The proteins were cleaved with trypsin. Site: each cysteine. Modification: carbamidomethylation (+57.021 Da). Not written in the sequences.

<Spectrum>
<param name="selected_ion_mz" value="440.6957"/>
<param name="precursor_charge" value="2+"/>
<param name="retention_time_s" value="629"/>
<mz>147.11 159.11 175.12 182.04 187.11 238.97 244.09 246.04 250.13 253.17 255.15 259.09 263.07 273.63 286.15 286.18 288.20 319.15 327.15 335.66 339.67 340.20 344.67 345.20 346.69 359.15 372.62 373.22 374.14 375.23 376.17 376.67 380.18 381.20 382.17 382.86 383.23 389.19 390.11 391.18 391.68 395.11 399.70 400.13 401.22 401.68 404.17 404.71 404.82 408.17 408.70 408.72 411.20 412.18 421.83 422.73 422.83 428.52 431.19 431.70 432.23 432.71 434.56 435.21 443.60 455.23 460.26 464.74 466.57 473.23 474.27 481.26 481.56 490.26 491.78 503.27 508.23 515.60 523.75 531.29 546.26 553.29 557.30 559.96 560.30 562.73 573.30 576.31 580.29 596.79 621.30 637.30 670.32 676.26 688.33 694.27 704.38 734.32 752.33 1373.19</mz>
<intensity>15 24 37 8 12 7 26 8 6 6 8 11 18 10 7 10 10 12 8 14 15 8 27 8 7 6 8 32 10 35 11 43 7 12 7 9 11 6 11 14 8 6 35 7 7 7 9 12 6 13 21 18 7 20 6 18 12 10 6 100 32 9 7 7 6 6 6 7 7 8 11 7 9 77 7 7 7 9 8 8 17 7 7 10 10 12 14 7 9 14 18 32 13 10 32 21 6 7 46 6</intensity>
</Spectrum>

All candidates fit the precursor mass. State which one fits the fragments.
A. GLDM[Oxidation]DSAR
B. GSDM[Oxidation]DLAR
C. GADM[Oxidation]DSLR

C. In terms of matched b and y ions, the counts are 2 for A, 4 for B and 10 for C.

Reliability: 99%
Peak annotations: y1 175.12, y2 288.20, y3 375.23, y4 490.26, y5 637.30, y5++ 319.15, y6 752.33, y6++ 376.67, y7++ 412.18, b3 244.09, y5-CH4SO 573.30, y6-CH4SO 688.33, y6-H2O 734.32, y6-CH4SO++ 344.67, y7-CH4SO++ 380.18, p-CH4SO++ 408.70